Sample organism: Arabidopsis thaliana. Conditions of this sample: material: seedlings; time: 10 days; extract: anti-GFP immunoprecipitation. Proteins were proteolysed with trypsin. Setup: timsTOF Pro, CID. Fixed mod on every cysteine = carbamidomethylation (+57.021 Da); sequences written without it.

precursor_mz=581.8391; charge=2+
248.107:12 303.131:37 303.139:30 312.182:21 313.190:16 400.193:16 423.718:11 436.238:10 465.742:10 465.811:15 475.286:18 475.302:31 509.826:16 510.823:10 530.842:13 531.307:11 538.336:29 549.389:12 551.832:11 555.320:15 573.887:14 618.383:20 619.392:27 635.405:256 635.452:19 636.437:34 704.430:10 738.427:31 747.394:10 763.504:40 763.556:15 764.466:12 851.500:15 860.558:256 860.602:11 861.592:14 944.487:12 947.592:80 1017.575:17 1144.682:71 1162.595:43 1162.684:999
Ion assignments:
- y2+ +HR, 312.182
- y5+ +PLI, 635.405
- y6+ +K, 763.504
- y7+ +P, 860.558
- y8+ +S, 947.592
- y9++ +A, 509.826
- y10++ +G, 538.336
- b4+, 303.131
- b5+ +P, 400.193
- b8+ +KPL, 738.427
- b9+ +I, 851.500
- y5-NH3+, 618.383
- parent+, 1162.684
- internal-SPK, 313.190
Potential peptides: {"SGASPKPLIHR": "99%"}
Monoisotopic mass: 1161.6618 Da | Precursor error: +1.6 ppm | Stretches of unproven order: P7-L8, H10-R11